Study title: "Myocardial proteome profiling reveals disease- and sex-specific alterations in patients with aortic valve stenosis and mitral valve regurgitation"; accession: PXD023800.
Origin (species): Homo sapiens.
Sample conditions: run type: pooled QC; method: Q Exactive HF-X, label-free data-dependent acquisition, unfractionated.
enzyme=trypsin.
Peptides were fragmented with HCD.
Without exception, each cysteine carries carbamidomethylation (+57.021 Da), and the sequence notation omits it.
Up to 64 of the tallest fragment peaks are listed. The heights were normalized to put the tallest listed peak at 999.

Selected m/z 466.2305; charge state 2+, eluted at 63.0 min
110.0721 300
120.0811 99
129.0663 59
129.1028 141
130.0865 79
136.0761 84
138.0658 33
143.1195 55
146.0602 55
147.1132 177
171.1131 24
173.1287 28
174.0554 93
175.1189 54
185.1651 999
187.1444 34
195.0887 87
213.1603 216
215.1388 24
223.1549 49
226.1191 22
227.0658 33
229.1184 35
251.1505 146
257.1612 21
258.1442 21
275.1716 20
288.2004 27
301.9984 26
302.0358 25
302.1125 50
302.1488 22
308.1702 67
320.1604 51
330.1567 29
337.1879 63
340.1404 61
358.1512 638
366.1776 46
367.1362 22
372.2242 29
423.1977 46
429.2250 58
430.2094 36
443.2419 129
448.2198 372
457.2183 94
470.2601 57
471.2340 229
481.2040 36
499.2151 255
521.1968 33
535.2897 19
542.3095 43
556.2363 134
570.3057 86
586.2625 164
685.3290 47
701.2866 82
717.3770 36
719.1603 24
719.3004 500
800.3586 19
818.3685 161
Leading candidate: IVYGHLDD
Est. probability: 98%
Runners-up: nothing close
Calculated monoisotopic mass: 930.4447 Da
Error: +1.9 ppm
Cleavages seen: 5 of 7
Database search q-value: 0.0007
From protein: Aconitate hydratase, mitochondrial (ACO2, Q99798)
Annotation:
y4: 499.2151
y5: 556.2363
y6: 719.3004
y7: 818.3685
b2: 213.1603
b5: 570.3057
y4-H2O: 481.2040
y6-H2O: 701.2866
y7-H2O: 800.3586
a2: 185.1651
a5: 542.3095
int(GH): 195.0887
int(HL-CO): 223.1549
int(LD): 229.1184
int(HL): 251.1505
int(GHL): 308.1702
int(VYG): 320.1604
int(YGH): 358.1512
int(HLD): 366.1776
int(GHLD): 423.1977
int(VYGH): 457.2183
int(YGHL): 471.2340
immonium H: 110.0721
immonium Y: 136.0761